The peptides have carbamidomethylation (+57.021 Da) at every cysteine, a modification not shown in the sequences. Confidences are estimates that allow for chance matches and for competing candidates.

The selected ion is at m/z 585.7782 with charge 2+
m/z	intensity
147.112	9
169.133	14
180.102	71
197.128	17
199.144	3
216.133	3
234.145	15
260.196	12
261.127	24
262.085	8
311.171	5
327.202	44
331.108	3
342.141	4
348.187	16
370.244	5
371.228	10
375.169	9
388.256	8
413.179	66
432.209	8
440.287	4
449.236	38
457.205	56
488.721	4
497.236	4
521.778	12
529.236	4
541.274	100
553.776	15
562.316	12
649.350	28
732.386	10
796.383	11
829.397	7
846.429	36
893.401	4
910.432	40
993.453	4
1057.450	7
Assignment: LM[+15.9949]NM[+15.9949]SITNSK
Estimated probability: 0.99
Mods: oxidation on M2 and oxidation on M4
Elemental formula: C46H83N13O18S2
Monoisotopic mass: 1169.5420 Da
Explained intensity: 42%
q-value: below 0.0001
Neutral mass: 1169.542 Da
Ions assigned: [(147.112, "y1+"), (197.128, "b2-CH4SO+"), (216.133, "y2-H2O+"), (234.145, "y2+"), (261.127, "b2+"), (311.171, "b3-CH4SO+"), (348.187, "y3+"), (375.169, "b3+"), (432.209, "y4-NH3+"), (449.236, "y4+"), (497.236, "y9-CH4SO++"), (529.236, "y9++"), (553.776, "precursor-CH4SO++"), (562.316, "y5+"), (649.350, "y6+"), (732.386, "y7-CH4SO+"), (796.383, "y7+"), (846.429, "y8-CH4SO+"), (893.401, "y8-NH3+"), (910.432, "y8+"), (1057.450, "y9+")]

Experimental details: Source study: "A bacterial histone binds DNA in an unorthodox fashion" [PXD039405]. Digestion enzyme: trypsin. How were the ions fragmented? By HCD.